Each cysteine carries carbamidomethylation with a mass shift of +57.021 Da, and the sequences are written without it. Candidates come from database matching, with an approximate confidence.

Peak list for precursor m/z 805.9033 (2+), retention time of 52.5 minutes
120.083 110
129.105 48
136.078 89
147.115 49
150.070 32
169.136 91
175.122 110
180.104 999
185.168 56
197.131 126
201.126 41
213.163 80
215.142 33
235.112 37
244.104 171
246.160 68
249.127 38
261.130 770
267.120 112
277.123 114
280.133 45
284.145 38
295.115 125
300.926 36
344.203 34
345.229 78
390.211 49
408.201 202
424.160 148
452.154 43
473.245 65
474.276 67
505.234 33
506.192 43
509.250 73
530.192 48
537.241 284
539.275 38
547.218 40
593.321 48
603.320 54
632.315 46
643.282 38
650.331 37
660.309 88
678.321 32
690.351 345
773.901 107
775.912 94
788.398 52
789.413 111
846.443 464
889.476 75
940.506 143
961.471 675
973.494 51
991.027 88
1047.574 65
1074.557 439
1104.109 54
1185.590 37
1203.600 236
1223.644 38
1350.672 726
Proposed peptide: IM[Oxidation]FEIDGVSEEVAR (prob. 0.99)
PTMs: oxidation on M2
Formula: C69H111N17O25S
Calculated mass: 1609.7658 Da
Source protein: Large ribosomal subunit protein uL16 (rplP, A0A2R7ZTQ1)
Residues: 102-115
Species: Carnobacterium divergens
Precursor neutral mass: 1609.792 Da
Order not shown by the fragments: I1-M2, G7-V8
Marked peaks:
m/z 120.083: imm. F
m/z 175.122: y1
m/z 197.131: b2-CH4SO
m/z 246.160: y2
m/z 249.127: internal FE-CO
m/z 261.130: b2
m/z 267.120: internal M[Oxidation]F-CO
m/z 277.123: internal FE
m/z 295.115: internal M[Oxidation]F
m/z 344.203: b3-CH4SO
m/z 345.229: y3
m/z 390.211: internal FEI
m/z 408.201: b3
m/z 424.160: internal M[Oxidation]FE
m/z 473.245: b4-CH4SO
m/z 474.276: y4
m/z 505.234: internal FEID
m/z 509.250: a4
m/z 537.241: b4
m/z 603.320: y5
m/z 632.315: b5-H2O
m/z 650.331: b5
m/z 690.351: y6
m/z 773.901: precursor-CH4SO 2+
m/z 846.443: y8
m/z 961.471: y9
m/z 1074.557: y10
m/z 1185.590: y11-H2O
m/z 1203.600: y11
m/z 1350.672: y12

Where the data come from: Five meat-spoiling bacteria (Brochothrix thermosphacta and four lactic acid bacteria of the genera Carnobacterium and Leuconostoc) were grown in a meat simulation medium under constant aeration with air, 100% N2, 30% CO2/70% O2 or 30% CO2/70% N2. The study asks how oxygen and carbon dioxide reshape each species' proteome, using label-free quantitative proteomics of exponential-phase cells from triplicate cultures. Sample conditions: material: bacterial cells; medium: meat simulation medium; time: exponential growth phase. Protease used: trypsin. Recorded with HCD fragmentation (instrument: Q Exactive HF-X).